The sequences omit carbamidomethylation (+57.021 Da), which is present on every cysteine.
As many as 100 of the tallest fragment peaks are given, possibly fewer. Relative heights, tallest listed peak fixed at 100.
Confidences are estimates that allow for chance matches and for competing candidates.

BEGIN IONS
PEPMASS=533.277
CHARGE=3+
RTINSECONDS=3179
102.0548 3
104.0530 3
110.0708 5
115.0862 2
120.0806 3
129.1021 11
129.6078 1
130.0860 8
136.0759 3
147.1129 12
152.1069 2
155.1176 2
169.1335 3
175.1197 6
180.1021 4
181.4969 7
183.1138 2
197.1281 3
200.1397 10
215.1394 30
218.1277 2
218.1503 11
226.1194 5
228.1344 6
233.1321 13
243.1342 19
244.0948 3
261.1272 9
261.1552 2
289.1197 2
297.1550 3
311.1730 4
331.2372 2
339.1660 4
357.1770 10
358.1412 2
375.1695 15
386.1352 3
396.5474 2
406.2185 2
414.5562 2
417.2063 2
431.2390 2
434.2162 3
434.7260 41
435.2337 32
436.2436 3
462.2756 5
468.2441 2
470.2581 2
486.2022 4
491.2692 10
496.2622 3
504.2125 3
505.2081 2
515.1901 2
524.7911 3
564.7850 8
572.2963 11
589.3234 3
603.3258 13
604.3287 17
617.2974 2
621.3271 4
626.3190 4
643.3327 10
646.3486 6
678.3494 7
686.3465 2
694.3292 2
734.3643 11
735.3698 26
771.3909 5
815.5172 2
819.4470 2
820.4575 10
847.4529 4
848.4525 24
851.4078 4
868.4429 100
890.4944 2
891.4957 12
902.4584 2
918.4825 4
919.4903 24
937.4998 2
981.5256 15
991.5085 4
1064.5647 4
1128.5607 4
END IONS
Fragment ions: Imm-E 102.0548, Imm-M 104.0530, Imm-H 110.0708, Imm-Y 136.0759, y1 175.1197, internal NL-CO 200.1397, a2 215.1394, internal PQ 226.1194, internal NL 228.1344, internal LM[Oxidation]-CO 233.1321, b2 243.1342, internal EN 244.0948, internal LM[Oxidation] 261.1272, internal PQA 297.1550, b3-H2O 339.1660, b3 357.1770, internal NLM[Oxidation] 375.1695, y10^3+ 414.5562, internal PQAH 434.2162, y7^2+ 434.7260, y3 435.2337, b4 470.2581, y8^2+ 491.2692, internal ENLM[Oxidation] 504.2125, y9^2+ 564.7850, y4 572.2963, b5 617.2974, y10^2+ 621.3271, y5 643.3327, y11-CH4SO^2+ 646.3486, y11^2+ 678.3494, internal PQAHPY 694.3292, y12-NH3^2+ 734.3643, y6 771.3909, y7 868.4429, b8-CH4SO 891.4957, y8 981.5256, y9-CH4SO 1064.5647, y9 1128.5607
Peptide call: LENLM[Oxidation]IPQAHPYR
Match confidence: 99%
Calculated monoisotopic mass: 1596.8082 Da | Explained intensity: 62% | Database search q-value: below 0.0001 | Protein match: N-acyl-phosphatidylethanolamine-hydrolyzing phospholipase D family protein (TGME49_320490, A0A125YX08) | Protein positions: 993-1005 | Protein's organism: Toxoplasma gondii | Residues the ladder does not order: L1-E2, P11-Y12
Probably mixed in: RLFADMLAK, charge 2, m/z 532.80; its peaks: y1 147.1129, y2 218.1503, y3 331.2372, y4 462.2756, b5 603.3258, b7 847.4529, b8 918.4825

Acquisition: The analysed material came from Toxoplasma gondii ME49. Sample details: strain: ME49; extract: in-gel tryptic digest. Proteins were proteolysed with trypsin. Which instrument? Orbitrap Eclipse.